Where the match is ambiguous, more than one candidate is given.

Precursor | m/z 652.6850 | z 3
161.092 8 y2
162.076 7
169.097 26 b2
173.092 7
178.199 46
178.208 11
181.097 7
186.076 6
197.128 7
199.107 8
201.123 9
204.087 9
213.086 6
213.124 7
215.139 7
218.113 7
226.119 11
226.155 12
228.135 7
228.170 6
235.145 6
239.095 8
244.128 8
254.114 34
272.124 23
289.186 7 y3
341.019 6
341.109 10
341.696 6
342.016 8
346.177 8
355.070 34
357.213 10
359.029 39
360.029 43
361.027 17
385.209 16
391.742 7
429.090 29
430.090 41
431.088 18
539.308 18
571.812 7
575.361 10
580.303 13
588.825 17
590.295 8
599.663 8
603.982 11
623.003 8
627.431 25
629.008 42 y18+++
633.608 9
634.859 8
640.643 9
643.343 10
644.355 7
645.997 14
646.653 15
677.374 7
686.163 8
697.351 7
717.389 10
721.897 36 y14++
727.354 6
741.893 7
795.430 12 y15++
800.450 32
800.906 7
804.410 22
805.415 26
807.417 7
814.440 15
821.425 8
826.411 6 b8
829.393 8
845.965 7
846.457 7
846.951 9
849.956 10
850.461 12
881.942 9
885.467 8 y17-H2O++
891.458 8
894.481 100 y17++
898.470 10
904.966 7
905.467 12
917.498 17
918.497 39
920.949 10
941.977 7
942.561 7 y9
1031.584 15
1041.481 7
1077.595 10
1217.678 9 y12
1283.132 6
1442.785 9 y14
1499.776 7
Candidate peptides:
  APPTFPQSSTPVKETVKAA, firm
Mods: none | Formula: C88H142N22O28 | Theoretical neutral mass: 1955.0364 Da | Share of listed intensity explained: 19% | Source protein: Biotin carboxylase (LOC112276517, A0A2K1IFI4) | Protein positions: 534-552 | Neutral mass: 1955.033 Da

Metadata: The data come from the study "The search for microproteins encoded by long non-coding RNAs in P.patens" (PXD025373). Sample from Physcomitrium patens. Peptidomic mass spectrometry of the moss Physcomitrella patens was used to validate translation of small open reading frames predicted in long non-coding RNAs. Conditions of this sample: material: gametophore; extract: endogenous peptides. Protease: none. Run on Q Exactive HF, fragmented with HCD.